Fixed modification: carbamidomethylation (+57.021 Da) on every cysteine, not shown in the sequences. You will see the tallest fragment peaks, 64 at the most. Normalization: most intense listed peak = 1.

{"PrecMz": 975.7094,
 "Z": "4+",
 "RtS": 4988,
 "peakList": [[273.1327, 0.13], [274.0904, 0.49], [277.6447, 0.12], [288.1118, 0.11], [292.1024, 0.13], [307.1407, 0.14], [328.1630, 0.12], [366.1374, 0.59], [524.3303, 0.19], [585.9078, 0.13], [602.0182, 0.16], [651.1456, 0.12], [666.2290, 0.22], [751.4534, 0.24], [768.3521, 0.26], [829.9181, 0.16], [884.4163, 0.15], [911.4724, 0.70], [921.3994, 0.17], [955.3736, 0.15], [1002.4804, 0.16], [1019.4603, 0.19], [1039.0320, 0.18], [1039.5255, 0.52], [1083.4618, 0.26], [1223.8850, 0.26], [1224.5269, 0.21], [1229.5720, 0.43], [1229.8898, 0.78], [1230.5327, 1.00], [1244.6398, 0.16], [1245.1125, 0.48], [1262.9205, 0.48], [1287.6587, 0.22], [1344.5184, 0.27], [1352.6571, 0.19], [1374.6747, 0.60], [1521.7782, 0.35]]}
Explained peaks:
y(4) 524.3303
y(7) 751.4534
y(14)(2+) 829.9181
y(8) 911.4724
y(18)(2+) 1039.0320
y(31)(3+) 1229.8898
y(21)(2+) 1245.1125
y(32)(3+) 1262.9205
y(11) 1287.6587
y(23)(2+) 1352.6571
y(12) 1374.6747
y(13) 1521.7782
Peptide candidates:
1. IVGGWECEQHSQPWQ(deam)AALYHFSTFQCGGILVHR (prob. 0.80)
2. IVGGWECEQHSQ(deam)PWQAALYHFSTFQCGGILVHR (prob. 0.05)
These differ only in where the modification sits.
Precursor neutral mass: 3898.808 Da

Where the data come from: Origin (species): Homo sapiens. The sample: material: urine; method: MStern blot, Q Exactive, 75 min gradient, DDA. Digested with trypsin. The method of fragmentation was HCD.